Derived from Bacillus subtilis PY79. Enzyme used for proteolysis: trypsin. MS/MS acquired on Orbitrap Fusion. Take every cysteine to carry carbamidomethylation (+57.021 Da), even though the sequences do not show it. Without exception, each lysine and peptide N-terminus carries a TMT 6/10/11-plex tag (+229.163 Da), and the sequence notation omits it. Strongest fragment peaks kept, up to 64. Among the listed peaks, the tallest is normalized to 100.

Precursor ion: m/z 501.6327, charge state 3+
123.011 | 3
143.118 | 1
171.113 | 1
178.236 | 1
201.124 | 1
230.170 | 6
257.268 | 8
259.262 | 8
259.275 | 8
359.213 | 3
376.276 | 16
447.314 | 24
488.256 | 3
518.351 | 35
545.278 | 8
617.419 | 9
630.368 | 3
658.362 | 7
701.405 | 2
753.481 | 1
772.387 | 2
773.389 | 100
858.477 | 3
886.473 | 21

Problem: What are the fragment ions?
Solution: 143.118 [int GL-CO], 171.113 [int GL], 230.170 [tag ion], 359.213 [b1], 376.276 [y1], 447.314 [y2], 488.256 [b2], 518.351 [y3], 545.278 [b3], 617.419 [y4], 630.368 [a4], 658.362 [b4], 773.389 [b5], 858.477 [a6], 886.473 [b6]

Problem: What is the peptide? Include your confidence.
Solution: EEGLDIVAAK
Probability correct: 0.99
Lower-ranked matches: none

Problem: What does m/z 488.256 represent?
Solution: At m/z 488.256 the ion is b2, which denotes the first 2 residues (EE), charge 1+.

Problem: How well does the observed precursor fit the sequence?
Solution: Theoretical m/z = 501.6325, thus error = +0.3 ppm.